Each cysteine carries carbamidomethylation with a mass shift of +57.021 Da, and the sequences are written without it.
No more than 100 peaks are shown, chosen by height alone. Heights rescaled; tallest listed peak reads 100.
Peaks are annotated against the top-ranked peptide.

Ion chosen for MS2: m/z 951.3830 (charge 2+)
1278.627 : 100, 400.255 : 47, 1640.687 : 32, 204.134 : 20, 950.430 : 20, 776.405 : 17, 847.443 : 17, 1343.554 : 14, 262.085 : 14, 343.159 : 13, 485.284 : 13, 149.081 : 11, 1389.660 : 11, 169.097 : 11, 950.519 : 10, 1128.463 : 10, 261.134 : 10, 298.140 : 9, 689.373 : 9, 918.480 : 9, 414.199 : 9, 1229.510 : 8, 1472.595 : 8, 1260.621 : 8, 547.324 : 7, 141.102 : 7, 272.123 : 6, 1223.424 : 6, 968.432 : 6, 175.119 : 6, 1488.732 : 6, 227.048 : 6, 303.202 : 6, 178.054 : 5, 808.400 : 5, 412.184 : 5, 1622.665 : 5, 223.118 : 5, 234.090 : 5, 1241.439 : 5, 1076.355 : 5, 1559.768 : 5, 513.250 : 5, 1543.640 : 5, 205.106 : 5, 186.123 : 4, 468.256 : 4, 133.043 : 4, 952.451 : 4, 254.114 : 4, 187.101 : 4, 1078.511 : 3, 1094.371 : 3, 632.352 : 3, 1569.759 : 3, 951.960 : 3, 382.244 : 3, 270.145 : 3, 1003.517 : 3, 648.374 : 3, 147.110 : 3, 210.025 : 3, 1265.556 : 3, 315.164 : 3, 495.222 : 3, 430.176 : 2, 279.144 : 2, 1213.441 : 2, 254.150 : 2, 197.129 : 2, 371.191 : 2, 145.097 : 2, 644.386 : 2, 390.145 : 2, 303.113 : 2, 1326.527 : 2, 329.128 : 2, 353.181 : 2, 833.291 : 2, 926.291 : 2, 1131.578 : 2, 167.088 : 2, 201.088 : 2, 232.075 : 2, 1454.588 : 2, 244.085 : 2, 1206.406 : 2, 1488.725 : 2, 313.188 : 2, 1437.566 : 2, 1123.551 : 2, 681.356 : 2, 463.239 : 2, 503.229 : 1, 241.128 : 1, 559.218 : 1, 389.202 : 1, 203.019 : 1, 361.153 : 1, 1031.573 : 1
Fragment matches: y2 = 204.134 | y3 = 303.202 | y4 = 400.255 | y5 = 547.324 | y6 = 648.374 | y7 = 808.400 | y8 = 968.432 | y9 = 1128.463 | y10 = 1229.510 | y11 = 1343.554 | y12 = 1472.595 | y13 = 1543.640 | y14 = 1640.687 | b2 = 262.085 | b4 = 430.176 | b5 = 559.218 | b9 = 1094.371 | y2-H2O = 186.123 | y4-H2O = 382.244 | y11-NH3 = 1326.527 | y12-H2O = 1454.588 | y14-H2O = 1622.665 | b9-H2O = 1076.355 | a2 = 234.090 | int PVG = 254.150 | int PAE = 298.140 | int CPA = 329.128 | int PAEN = 412.184 | immonium C(cam) = 133.043
Candidate peptides:
1) TCPAENTCCCTFPVGK | 99%
Modifications: only the fixed ones
Theoretical neutral mass: 1900.7576 Da
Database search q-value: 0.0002
Protein match: Granulins domain-containing protein (LOC112296134, A9TQW9)
Position in protein: 378-393
Neutral mass: 1900.751 Da
Stretches of unproven order: T1-C2, G15-K16

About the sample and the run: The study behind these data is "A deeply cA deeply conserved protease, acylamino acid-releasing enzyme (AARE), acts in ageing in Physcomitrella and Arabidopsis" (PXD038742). Experimental condition: organism: Physcomitrella patens. The proteins were cleaved with trypsin. Recorded on Q Exactive.